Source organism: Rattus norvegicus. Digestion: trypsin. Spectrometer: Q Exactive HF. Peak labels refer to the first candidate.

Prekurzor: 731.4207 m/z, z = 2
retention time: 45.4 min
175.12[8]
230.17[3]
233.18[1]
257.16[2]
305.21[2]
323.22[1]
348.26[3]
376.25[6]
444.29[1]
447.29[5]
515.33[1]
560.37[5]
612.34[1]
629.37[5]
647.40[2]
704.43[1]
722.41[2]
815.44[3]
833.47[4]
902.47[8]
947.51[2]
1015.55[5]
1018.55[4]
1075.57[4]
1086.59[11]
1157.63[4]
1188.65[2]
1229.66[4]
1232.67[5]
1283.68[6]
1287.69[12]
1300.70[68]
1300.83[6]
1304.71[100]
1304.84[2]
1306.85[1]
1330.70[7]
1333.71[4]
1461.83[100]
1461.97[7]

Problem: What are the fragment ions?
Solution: y1+ +R at 175.12, y4+ +GLV at 444.29, y5+ +A at 515.33, y6+ +N at 629.37, y8+ +GE at 815.44, y9+ +S at 902.47, y10+ +I at 1015.55, y11+ +A at 1086.59, b1+ +(+304.21)-A at 376.25, b2+ +A at 447.29, b3+ +I at 560.37, b4+ +S at 647.40, b5+ +G at 704.43, b6+ +E at 833.47, b7+ +N at 947.51, b8+ +A at 1018.55, b9+ +G at 1075.57, b10+ +L at 1188.65, y2-NH3+ at 257.16, y6-NH3+ at 612.34, a1+ at 348.26, precursor-H2O++ at 722.41, precursor+ at 1461.83, whole tag at 305.21

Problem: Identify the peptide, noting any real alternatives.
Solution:
1. (+304.21)-AAISGENAGLVR: 99%

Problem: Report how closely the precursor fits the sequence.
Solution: Theoretical m/z = 731.4209, thus error = -0.2 ppm.

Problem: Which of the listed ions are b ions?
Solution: b1, b2, b3, b4, b5, b6, b7, b8, b9 and b10.

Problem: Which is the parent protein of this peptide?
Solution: Inter-alpha-trypsin inhibitor heavy chain H1 (Itih1, B2RYM3), residues 120 to 131.